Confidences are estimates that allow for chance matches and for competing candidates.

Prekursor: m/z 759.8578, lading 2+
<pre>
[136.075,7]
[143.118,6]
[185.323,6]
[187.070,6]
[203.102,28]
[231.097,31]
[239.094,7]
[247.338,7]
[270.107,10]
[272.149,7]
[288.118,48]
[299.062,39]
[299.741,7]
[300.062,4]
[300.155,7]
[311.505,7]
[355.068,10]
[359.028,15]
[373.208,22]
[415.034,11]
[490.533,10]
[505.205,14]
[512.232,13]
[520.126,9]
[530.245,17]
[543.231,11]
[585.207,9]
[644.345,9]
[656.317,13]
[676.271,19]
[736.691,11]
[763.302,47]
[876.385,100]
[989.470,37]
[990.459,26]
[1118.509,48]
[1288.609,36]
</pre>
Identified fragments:
- y4, 505.205
- y6 +GN, 676.271
- y7 +S, 763.302
- y8 +L, 876.385
- y9 +I, 989.470
- y10 +E, 1118.509
- y12 +GL, 1288.609
- b2 +TE, 231.097
- b3 +G, 288.118
- b5 +LE, 530.245
- b3-H2O, 270.107
- b5-H2O, 512.232
- a2, 203.102
- int. EG, 187.070
- int. EGL, 300.155
Best hit: TEGLEILSGNHFSD
Match probability: 99%
Modifications: none
Precursor error: +0.8 ppm
Intensity explained: 65%
Backbone bonds with an ion: 8 of 13
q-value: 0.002
Precursor neutral mass: 1517.701 Da

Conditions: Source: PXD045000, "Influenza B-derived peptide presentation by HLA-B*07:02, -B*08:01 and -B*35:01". Sample source (organism): Homo sapiens. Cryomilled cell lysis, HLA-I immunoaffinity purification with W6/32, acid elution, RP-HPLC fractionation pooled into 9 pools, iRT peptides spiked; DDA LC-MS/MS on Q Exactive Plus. Recorded for this sample: strain: C1R.B*07:02; material: B-lymphoblastoid cells; genotype: transfected with HLA-B*07:02; treatment: uninfected; extract: HLA class I peptides immunopurified with W6/32 antibody; fraction: pool 2. Protease: none.